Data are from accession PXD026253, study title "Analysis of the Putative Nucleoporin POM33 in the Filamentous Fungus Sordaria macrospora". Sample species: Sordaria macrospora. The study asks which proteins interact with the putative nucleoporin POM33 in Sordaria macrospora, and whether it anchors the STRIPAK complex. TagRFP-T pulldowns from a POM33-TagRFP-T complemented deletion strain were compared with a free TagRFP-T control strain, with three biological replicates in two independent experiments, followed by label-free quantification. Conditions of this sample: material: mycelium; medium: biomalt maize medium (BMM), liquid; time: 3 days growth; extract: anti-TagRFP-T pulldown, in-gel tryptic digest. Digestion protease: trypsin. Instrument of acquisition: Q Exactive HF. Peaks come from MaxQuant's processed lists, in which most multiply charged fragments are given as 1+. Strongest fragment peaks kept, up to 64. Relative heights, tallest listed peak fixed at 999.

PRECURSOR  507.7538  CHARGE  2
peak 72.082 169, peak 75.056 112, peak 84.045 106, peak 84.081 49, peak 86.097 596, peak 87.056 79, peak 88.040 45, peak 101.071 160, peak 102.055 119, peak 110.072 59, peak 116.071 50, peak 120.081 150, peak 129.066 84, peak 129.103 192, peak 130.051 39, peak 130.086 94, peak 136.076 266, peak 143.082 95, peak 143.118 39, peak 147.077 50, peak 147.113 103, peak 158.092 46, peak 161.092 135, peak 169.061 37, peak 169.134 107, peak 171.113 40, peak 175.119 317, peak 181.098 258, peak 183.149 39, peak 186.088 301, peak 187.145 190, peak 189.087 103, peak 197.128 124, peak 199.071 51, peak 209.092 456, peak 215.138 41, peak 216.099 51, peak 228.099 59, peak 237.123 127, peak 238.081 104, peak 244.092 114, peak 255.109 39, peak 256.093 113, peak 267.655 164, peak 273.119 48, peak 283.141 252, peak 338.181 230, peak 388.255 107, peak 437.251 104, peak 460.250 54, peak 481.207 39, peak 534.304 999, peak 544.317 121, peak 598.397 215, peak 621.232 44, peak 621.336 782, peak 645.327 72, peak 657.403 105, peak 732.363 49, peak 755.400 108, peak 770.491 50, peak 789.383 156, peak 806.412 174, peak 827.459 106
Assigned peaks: 175.12 y1 +R; 338.18 y2 +Y; 437.25 y3 +V; 534.30 y4 +P; 267.66 y4^2; 621.34 y5 +S; 806.41 y7 +GQ; 209.09 b2 +[Gln->pyro-Glu]-QP; 481.21 b5 +GQS; 158.09 y1-17; 732.36 y6-17; 789.38 y7-17; 84.05 a1; 181.10 a2; 169.13 internal PV-28; 186.09 internal GQ; 197.13 internal PV; 216.10 internal QS; 255.11 internal GQS-18; 273.12 internal GQS; 283.14 internal PGQ; 72.08 V immonium; 101.07 Q immonium; 136.08 Y immonium
Best hit: [Gln->pyro-Glu]-QPGQSPVYR
Estimated confidence: confident
Intensity explained: 57%
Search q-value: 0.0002
Taxon: Sordaria macrospora
Residues the ladder does not order: Q1-P2, G3-Q4